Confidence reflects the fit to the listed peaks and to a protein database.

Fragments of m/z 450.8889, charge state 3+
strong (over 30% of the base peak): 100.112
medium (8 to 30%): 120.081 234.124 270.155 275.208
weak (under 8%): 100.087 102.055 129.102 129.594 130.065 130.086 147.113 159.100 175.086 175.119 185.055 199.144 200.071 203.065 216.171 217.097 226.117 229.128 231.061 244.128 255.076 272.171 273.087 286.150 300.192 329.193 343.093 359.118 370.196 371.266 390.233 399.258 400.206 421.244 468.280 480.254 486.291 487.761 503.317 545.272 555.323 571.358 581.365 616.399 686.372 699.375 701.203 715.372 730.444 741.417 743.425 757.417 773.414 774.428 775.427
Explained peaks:
102.055 E immonium
120.081 F immonium
129.102 y1-H2O+
129.594 y2-NH3++
130.086 y1-NH3+
147.113 y1+
234.124 a2+
275.208 y2+
300.192 y5-NH3++
359.118 DEN internal
390.233 y3+
421.244 y7-H2O++
486.291 y4-NH3+
487.761 y8++
503.317 y4+
545.272 y9++
616.399 y5+
730.444 y6+
What it could be:
  NFDDENLIDKK 99%
Calculated mass: 1349.6463 Da | Mass error: -1.1 ppm | Cleavages seen: 8 of 10 | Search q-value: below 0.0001 | Protein match: 3-oxoacyl-[acyl-carrier-protein] synthase (CHLRE_11g467723v5, A0A2K3D7U3) | Observed mass: 1349.645 Da

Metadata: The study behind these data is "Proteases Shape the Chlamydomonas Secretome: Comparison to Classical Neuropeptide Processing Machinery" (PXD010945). Sample source (organism): Chlamydomonas reinhardtii. The sample: material: soluble secretome of mating gametes; extract: SDS-PAGE gel slice, tryptic digest. Proteins were proteolysed with trypsin. Note that the instrument was Orbitrap Fusion.